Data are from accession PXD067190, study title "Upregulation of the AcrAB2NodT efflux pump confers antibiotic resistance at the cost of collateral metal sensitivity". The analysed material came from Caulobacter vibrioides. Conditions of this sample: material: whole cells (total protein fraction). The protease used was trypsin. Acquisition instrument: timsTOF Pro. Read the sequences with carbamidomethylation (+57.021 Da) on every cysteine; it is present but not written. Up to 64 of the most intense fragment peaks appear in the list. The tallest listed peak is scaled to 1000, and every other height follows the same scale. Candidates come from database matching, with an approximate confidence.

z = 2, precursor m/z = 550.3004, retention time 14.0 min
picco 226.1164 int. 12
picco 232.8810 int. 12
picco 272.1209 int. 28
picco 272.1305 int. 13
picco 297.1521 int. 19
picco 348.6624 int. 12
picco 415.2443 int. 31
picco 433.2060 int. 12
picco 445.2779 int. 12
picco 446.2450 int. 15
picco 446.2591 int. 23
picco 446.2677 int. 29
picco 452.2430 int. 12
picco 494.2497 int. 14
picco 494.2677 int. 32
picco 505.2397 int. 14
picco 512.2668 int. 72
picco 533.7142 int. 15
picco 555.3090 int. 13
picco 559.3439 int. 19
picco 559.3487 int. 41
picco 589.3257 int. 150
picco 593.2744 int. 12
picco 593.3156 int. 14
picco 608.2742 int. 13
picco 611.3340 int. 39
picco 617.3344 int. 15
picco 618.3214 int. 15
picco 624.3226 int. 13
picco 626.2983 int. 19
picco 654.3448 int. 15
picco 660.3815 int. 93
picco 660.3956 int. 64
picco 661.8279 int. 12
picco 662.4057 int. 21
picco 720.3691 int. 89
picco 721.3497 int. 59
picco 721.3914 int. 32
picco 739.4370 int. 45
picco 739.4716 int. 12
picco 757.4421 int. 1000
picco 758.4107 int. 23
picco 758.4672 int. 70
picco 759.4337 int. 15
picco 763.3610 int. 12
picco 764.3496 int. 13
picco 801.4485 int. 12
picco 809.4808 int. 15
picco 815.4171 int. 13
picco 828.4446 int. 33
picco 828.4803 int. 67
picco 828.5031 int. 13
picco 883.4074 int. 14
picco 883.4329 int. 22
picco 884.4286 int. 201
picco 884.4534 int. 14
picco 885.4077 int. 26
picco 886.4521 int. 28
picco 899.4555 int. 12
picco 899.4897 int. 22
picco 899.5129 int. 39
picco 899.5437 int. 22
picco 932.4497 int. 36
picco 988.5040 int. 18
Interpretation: EAAAPTLAEVK - 99%
Modified residues: none | Formula: C48H82N12O17 | Theoretical neutral mass: 1098.5921 Da | Mass error: -5.3 ppm | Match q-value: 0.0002 | Protein match: Tryptophan--tRNA ligase (trpS, Q9AC05) | Species: Caulobacter vibrioides | Precursor neutral mass: 1098.586 Da
Interpreted peaks:
272.1209,b3+
446.2591,y4+
512.2668,int. PTLAE
559.3439,y5+
611.3340,int. PTLAEV
654.3448,b7+
660.3956,y6+
739.4370,y7-H2O+
757.4421,y7+
828.4803,y8+
899.5129,y9+